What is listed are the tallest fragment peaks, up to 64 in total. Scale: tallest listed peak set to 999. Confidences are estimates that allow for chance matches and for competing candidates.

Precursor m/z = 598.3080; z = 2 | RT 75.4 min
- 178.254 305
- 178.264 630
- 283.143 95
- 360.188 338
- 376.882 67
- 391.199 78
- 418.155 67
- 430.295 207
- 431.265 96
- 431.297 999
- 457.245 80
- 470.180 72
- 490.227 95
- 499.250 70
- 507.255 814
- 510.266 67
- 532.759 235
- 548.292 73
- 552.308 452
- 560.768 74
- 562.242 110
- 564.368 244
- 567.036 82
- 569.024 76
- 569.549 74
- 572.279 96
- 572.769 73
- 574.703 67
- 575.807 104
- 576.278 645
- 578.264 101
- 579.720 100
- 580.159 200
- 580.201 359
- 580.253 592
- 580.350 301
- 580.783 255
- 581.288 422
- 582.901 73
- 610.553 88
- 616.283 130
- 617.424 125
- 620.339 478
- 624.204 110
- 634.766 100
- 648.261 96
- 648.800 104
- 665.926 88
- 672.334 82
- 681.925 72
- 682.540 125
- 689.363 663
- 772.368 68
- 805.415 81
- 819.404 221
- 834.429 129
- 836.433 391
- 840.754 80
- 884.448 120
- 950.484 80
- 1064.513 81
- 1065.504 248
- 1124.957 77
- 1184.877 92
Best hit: IYNGQLFNNL
Est. probability: 99%
PTMs: none; Theoretical neutral mass: 1194.6033 Da; Precursor mass error: -1.6 ppm; Matched intensity: 34%; Cleavages seen: 6 of 9; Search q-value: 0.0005; Source protein: Tetratricopeptide repeat protein 8 (TTC8, Q8TAM2); Neutral mass: 1194.601 Da; Residues the ladder does not order: I1-N3, G4-Q5
Ions assigned: 360.188 [y_3], 391.199 [b_3], 490.227 [y_4-NH3], 507.255 [y_4], 576.278 [b_5], 620.339 [y_5], 672.334 [b_6-NH3], 689.363 [b_6], 805.415 [y_7], 819.404 [b_7-NH3], 836.433 [b_7], 950.484 [b_8], 1064.513 [b_9], 1065.504 [y_9-NH3]

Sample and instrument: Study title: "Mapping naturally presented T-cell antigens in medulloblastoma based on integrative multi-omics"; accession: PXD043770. Biological source: Homo sapiens. Sample conditions: material: brain tumor tissue; clinical group: medulloblastoma; extract: HLA class I immunoprecipitation (W6/32). These peptides were analyzed without prior protease digestion. MS2 spectra: CID, acquired on Orbitrap Fusion Lumos.